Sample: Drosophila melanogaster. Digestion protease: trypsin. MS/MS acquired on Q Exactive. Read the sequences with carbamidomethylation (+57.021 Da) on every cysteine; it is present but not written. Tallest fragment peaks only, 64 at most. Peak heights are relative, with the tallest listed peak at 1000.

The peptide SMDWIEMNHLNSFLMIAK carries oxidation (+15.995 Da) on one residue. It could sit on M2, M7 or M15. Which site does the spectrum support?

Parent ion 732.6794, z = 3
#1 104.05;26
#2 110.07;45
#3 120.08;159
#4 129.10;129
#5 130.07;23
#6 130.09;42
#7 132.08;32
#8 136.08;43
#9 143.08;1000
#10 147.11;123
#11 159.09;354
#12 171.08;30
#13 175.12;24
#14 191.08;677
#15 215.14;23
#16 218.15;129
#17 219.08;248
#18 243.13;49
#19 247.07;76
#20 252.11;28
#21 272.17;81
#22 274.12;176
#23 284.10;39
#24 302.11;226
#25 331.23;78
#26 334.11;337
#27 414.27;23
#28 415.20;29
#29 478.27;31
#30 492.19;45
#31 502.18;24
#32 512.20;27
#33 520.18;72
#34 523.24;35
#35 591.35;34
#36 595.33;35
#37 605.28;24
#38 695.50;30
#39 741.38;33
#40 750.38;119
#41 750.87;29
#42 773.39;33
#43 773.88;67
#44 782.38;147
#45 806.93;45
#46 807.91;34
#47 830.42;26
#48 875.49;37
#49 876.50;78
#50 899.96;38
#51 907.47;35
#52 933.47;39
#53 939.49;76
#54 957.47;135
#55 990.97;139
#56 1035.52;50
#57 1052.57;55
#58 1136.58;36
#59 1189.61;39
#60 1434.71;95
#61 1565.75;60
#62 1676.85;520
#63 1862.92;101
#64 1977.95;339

Modification at M15 explains y5 at 591.35, y10++ at 595.33 and y8 at 939.49; modification at M7 does not. On the basis of b3 at 334.11, y14 at 1676.85 and y16 at 1977.95, the site that fits is M15, not M2. The residue carrying it is M15: SMDWIEMNHLNSFLM[Oxidation]IAK.

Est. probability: 0.99
Annotation: [(104.05, "imm. M"), (110.07, "imm. H"), (120.08, "imm. F"), (129.10, "y1-H2O"), (130.09, "y1-NH3"), (147.11, "y1"), (159.09, "imm. W"), (191.08, "a2"), (215.14, "int IE-CO"), (218.15, "y2"), (219.08, "b2"), (243.13, "int IE"), (247.07, "int MD"), (252.11, "int NH"), (274.12, "int DW-CO"), (302.11, "int DW"), (331.23, "y3"), (334.11, "b3"), (414.27, "y4-CH4SO"), (415.20, "int DWI"), (478.27, "y4"), (492.19, "a4"), (502.18, "b4-H2O"), (520.18, "b4"), (591.35, "y5"), (595.33, "y10++"), (782.38, "y13++"), (830.42, "y14-NH3++"), (939.49, "y8"), (1434.71, "y12"), (1676.85, "y14"), (1862.92, "y15"), (1977.95, "y16")]